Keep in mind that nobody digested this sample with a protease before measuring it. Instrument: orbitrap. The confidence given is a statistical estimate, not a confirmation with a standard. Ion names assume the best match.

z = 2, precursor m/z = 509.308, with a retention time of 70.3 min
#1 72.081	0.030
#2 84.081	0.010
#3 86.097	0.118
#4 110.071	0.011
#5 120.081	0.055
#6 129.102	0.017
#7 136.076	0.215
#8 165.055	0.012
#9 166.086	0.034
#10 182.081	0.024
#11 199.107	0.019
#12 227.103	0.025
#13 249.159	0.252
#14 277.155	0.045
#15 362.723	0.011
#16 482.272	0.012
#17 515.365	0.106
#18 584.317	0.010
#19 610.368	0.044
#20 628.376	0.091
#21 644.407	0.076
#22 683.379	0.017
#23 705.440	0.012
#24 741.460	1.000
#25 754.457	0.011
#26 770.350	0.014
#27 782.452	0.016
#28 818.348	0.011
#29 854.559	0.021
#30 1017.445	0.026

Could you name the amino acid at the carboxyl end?
Leucine or isoleucine (L/I)

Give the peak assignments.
{"515.365": "y4", "644.407": "y5", "741.460": "y6", "277.155": "b2", "362.723": "y6-NH3++", "249.159": "a2", "199.107": "PE-CO internal", "227.103": "PE internal", "482.272": "PEVR internal", "610.368": "PEVRK internal", "72.081": "Imm-V", "84.081": "Imm-K-NH3", "86.097": "Imm-L/I", "136.076": "Imm-Y"}

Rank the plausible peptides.
YLPEVRKI - confident, 99%

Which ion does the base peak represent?
m/z 741.460 is y6: the last 6 residues (PEVRKI), charge 1+.